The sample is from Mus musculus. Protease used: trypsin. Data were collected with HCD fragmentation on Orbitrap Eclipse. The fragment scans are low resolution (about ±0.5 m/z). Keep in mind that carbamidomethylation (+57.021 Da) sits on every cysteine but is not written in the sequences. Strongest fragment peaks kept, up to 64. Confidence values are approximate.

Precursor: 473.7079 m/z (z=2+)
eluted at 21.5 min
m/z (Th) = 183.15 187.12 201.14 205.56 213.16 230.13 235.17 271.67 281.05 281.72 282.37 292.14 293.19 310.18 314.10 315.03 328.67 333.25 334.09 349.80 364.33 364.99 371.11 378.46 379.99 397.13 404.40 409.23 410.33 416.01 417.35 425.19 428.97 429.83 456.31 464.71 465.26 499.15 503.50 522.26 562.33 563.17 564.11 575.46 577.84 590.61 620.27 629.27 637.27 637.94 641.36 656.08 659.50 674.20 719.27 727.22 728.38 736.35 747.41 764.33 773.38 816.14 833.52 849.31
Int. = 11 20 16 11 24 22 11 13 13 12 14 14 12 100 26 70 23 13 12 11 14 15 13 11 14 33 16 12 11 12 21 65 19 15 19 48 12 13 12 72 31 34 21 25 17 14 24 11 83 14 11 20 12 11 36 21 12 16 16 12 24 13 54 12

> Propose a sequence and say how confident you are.
(+42.01)-MNHPDYK (99%)

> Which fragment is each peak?
310.18,y2
637.27,b5
522.26,y4
425.19,y3 or b3
464.71,p-H2O(2+)
397.13,a3
773.38,y6
620.27,b5-NH3
292.14,y2-H2O
641.36,y5-H2O

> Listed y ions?
y2, y4 and y6.

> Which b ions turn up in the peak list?
b5.